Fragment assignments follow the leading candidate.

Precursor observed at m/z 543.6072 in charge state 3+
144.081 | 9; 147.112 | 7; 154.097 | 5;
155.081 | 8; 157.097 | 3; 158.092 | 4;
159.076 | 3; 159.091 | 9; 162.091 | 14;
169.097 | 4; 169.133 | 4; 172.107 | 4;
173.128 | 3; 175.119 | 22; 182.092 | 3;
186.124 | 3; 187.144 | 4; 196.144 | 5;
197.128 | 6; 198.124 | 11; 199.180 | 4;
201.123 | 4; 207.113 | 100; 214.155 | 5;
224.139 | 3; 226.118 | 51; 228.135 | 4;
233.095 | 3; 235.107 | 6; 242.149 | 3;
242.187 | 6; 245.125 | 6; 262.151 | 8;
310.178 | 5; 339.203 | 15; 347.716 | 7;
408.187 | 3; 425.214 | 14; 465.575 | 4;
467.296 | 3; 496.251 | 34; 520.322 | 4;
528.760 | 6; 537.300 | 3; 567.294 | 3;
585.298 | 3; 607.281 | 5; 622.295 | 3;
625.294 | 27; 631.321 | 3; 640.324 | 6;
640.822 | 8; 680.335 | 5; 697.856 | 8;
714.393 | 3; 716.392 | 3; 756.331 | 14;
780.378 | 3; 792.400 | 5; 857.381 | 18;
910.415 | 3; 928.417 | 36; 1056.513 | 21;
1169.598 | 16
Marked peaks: y1 (175.119); y2 (262.151); y3 (425.214); y4 (496.251); y5 (625.294); y6 (756.331); y7 (857.381); y8 (928.417); y9 (1056.513); y9^2+ (528.760); y10 (1169.598); y10^2+ (585.298); y12^2+ (697.856); y12^3+ (465.575); b2 (235.107); y1-NH3 (158.092); y2-NH3 (245.125); y3-NH3 (408.187); y5-H2O (607.281); y8-H2O (910.415); y11-H2O^2+ (640.324); y11-NH3^2+ (640.822); a2 (207.113); internal PQ-CO (198.124); internal QL-CO (214.155); internal PQ (226.118); internal TM (233.095); internal QL (242.149); internal LK (242.187); internal PQL (339.203); internal PQLK (467.296)
Possible identities:
#1 SFPQLKATMEAYSR, confident, 99%
Mods: none; Formula: C72H113N19O22S; Monoisotopic mass: 1627.8028 Da; Mass error: -1.9 ppm; Share of listed intensity explained: 75%; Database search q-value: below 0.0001; Protein's organism: Equus caballus

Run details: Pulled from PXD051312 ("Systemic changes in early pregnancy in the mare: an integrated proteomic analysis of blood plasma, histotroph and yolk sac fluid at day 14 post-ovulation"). Sample origin: Equus caballus. The study examines systemic proteome changes in early equine pregnancy by comparing blood plasma from pregnant and non-pregnant Thoroughbred mares at day 14 after ovulation. Plasma results were aligned with proteomes of uterine fluid (histotroph) and conceptus yolk sac fluid from 14-day pregnant mares. Peptides were produced with trypsin as the protease. Spectra were acquired by HCD fragmentation.